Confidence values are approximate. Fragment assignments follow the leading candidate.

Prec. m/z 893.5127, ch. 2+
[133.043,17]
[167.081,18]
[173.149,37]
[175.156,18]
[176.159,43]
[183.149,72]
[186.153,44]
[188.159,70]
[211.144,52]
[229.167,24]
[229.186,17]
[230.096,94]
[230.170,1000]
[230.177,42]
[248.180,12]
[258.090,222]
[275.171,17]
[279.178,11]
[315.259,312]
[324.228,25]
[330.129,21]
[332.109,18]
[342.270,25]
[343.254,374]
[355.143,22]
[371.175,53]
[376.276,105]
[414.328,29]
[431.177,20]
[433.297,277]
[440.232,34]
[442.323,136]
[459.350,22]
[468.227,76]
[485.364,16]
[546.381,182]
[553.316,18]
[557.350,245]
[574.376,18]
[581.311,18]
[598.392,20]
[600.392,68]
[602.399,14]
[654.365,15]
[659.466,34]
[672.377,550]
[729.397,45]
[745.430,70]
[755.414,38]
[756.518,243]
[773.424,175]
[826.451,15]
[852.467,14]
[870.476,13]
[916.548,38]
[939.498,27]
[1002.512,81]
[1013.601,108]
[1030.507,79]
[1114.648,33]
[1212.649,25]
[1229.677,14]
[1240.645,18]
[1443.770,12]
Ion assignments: y1 +K(+229.16) 376.276 | y2 +G 433.297 | y3 +L 546.381 | y4 +L 659.466 | y5 +P 756.518 | y6 +C(+57.02) 916.548 | y7 +P 1013.601 | y8 +T 1114.648 | y9 +D 1229.677 | y11 +VD 1443.770 | b1 +(+229.16)-I 343.254 | b2 +V 442.323 | b3 +D 557.350 | b4 +D 672.377 | b5 +T 773.424 | b6 +P 870.476 | b7 +C(+57.02) 1030.507 | b9 +PL 1240.645 | y9-NH3 1212.649 | b4-H2O 654.365 | b5-H2O 755.414 | b6-H2O 852.467 | a1 315.259 | a2 414.328 | a5 745.430 | a7 1002.512 | internal PL-CO 183.149 | internal PL 211.144 | internal PC(+57.02)-CO 230.096 | internal PC(+57.02) 258.090 | internal PLL 324.228 | internal VDD 330.129 | internal DDT 332.109 | internal PC(+57.02)P 355.143 | internal C(+57.02)PL 371.175 | internal VDDT 431.177 | internal PC(+57.02)PL 468.227 | internal PC(+57.02)PLL 581.311 | imm(C(cam)) 133.043 | cleaved tag 230.170
Match: (+229.16)-IVDDTPC(+57.02)PLLGK(+229.16)
How sure: very strong
Chemical formula: C74[13C]8H138N16[15N]2O23S; Protein: Choline transporter-like protein 2 (Slc44a2, B4F795); Position in protein: 395-406; Order taken from the database: none

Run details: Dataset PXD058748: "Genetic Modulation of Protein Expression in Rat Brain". The sample comes from Rattus norvegicus. Cleaved with trypsin. The spectra come from Orbitrap Fusion, and fragmentation was by HCD.